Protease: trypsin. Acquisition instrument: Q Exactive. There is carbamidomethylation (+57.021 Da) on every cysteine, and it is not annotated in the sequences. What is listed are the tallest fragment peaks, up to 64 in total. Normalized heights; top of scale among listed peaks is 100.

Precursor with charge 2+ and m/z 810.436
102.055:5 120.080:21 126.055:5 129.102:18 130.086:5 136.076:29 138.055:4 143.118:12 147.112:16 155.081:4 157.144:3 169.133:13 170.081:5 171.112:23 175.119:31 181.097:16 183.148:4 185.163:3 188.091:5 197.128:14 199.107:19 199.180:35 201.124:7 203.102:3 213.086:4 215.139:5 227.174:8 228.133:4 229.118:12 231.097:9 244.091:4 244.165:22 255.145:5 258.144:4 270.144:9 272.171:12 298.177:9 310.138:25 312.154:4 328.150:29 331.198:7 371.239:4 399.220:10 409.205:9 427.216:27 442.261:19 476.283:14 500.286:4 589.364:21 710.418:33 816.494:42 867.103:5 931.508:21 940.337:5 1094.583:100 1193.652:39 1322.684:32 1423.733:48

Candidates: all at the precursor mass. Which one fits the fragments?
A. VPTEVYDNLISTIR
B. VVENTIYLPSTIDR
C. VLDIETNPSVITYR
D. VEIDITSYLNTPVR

Option A, VPTEVYDNLISTIR.

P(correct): 0.99
Fragment matches: y9 1094.583 | y12 1423.733 | y7 816.494 | y10 1193.652 | int. LI-CO 199.180 | y11 1322.684 | y1 175.119 | int. PTE 328.150 | imm Y 136.076 | b4 427.216 | int. PTE-H2O 310.138 | int. PT-CO 171.112 | y8 931.508 | y5 589.364 | int. PT 199.107 | int. PT-H2O 181.097 | y4 476.283 | b2 197.128 | a2 169.133 | int. EV 229.118 | a4 399.220 | b3 298.177 | int. TE 231.097 | b4-H2O 409.205 | int. LI 227.174 | int. IS 201.124 | imm E 102.055 | int. TI 215.139 | y3-H2O 371.239 | int. NL 228.133 | int. TE-H2O 213.086 | int. TE-CO 203.102